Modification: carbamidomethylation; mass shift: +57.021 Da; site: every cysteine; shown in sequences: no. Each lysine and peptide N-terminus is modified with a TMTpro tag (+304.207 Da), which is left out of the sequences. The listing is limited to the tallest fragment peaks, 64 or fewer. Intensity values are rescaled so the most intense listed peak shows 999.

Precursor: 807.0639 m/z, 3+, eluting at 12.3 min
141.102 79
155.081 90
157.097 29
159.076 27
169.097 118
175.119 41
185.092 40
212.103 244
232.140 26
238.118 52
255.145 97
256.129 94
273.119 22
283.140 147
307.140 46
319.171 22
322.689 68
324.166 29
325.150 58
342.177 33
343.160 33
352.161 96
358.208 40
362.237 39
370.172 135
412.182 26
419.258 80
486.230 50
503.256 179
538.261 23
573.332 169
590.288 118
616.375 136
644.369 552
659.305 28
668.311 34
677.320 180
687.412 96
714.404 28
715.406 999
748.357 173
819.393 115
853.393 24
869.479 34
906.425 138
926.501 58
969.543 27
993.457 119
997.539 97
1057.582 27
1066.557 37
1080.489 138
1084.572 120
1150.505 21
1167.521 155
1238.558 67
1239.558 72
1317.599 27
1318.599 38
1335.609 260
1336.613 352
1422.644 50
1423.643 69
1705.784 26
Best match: GGPGAAPGGASPASSSSAASSPSSGR (0.99)
PTMs: only the fixed ones; Molecular formula: C91[13C]7H160N30[15N]2O39; Precursor mass error: +0.1 ppm; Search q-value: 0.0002; Taxon: Homo sapiens; Measured neutral mass: 2418.170 Da
Identified fragments: b6 715.406, b5 644.369, y15 isotope 1336.613, y15 1335.609, int(GPG) 212.103, y7 677.320, y5 503.256, y8 748.357, b4 573.332, y13 1167.521, int(GPGA) 283.140, y12 1080.489, y10 906.425, a5 616.375, int(PGGAS) 370.172, b11 1084.572, y11 993.457, int(AP) 169.097, y6 590.288, y9 819.393, b10 997.539, a6 687.412, int(ASP) 256.129, int(GP) 155.081, b2 419.258, int(AP-CO) 141.102, y14 isotope 1239.558, y16 isotope 1423.643, y14 1238.558, b9 926.501, int(ASP-H2O) 238.118, y16 1422.644, y5-NH3 486.230, y1 175.119, int(SP) 185.092, b1 362.237, y15-H2O isotope 1318.599, b11-H2O 1066.557, y15²⁺ 668.311, b8 869.479, int(SPAS) 343.160, int(SP-CO) 157.097, y7-H2O 659.305, a10 969.543, int(AS) 159.076, y15-H2O 1317.599, y2 232.140, int(GGAS) 273.119, y3 319.171, y13-NH3 1150.505

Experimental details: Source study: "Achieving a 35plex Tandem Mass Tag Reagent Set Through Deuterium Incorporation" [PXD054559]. The sample comes from Homo sapiens. Conditions of this sample: material: cells. Digestion enzyme: trypsin. The fragments were produced by HCD.